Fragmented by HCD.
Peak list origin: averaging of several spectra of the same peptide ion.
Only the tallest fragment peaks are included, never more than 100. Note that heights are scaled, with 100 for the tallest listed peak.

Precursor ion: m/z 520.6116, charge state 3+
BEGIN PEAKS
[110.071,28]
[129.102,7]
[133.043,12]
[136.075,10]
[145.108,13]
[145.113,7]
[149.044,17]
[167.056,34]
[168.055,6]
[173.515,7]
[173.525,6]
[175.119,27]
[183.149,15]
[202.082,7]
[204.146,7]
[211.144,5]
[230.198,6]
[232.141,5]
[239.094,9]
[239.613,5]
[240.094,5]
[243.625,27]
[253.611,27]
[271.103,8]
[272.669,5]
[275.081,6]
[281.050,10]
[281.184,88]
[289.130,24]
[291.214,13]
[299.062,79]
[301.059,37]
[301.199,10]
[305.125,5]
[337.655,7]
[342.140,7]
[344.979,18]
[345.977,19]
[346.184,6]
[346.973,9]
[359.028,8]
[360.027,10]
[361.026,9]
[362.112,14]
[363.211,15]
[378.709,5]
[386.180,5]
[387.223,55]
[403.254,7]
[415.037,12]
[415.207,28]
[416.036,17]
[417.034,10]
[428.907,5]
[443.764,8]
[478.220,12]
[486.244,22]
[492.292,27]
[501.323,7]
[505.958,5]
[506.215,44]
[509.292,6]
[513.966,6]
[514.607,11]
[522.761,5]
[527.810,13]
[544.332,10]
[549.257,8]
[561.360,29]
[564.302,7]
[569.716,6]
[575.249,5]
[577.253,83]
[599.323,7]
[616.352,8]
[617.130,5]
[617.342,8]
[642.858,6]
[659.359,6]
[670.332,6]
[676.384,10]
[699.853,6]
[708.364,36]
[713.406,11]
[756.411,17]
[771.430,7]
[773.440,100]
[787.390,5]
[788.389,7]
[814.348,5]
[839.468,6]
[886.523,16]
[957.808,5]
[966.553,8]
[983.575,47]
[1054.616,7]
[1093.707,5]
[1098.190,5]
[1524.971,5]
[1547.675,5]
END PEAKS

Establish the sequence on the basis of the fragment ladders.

Precursor m/z 520.6116, charge 3+, neutral mass 1558.813 Da.

y ladder as read from the C-terminus, with water plus a proton (19.018) as the base:
y1 175.119: +156.101 = R
y3 561.360: +386.241 = possibly K(+144.10) + N
y4 676.384: +115.024 = D
y5 773.440: +97.056 = P
y6 886.523: +113.083 = L/I
y7 983.575: +97.052 = P
y8 1054.616: +71.041 = A
MH+ exceeds the last y ion by 505.20, corresponding to an unassigned stretch

From a start of one proton (1.007), the b ions read from the N-terminal end:
b1 232.141: +231.134 = S with the terminal +144.10
b2 346.184: +114.043 = N
b? 506.215: +160.031 = possibly C + G
b? 577.253: +71.038 = A
b? 787.390: +210.137 = possibly L/I + P

From these steps alone: [iTRAQ4plex]-SN{160.031}APLPD{386.241}R. L stands for leucine or isoleucine, which have the same mass.

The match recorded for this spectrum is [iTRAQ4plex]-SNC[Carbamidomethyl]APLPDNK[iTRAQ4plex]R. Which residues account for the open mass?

The gap of 160.031 is C[Carbamidomethyl], calculated 160.031.
The gap of 386.241 is NK[iTRAQ4plex], calculated 386.240.
Total: 1558.813 Da calculated, 1558.813 Da from the precursor.

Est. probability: 0.99
Assigned peaks: 175.119: y_1 | 561.360: y_3 | 281.184: y_3++ | 676.384: y_4 | 773.440: y_5 | 387.223: y_5++ | 886.523: y_6 | 443.764: y_6++ | 983.575: y_7 | 492.292: y_7++ | 1054.616: y_8 | 527.810: y_8++ | 232.141: b_1 | 346.184: b_2 | 506.215: b_3 | 577.253: b_4 | 787.390: b_6 | 544.332: y_3-NH3 | 272.669: y_3-NH3++ | 659.359: y_4-NH3 | 756.411: y_5-NH3 | 378.709: y_5-NH3++ | 966.553: y_7-NH3 | 204.146: a_1 | 478.220: a_3 | 549.257: a_4 | 514.607: prec-H2O+++ | 183.149: internal PL-CO | 211.144: internal PL | 275.081: internal NC[Carbamidomethyl] | 599.323: internal PDNK[iTRAQ4plex] | 133.043: imm. C(cam) | 145.108: cleaved tag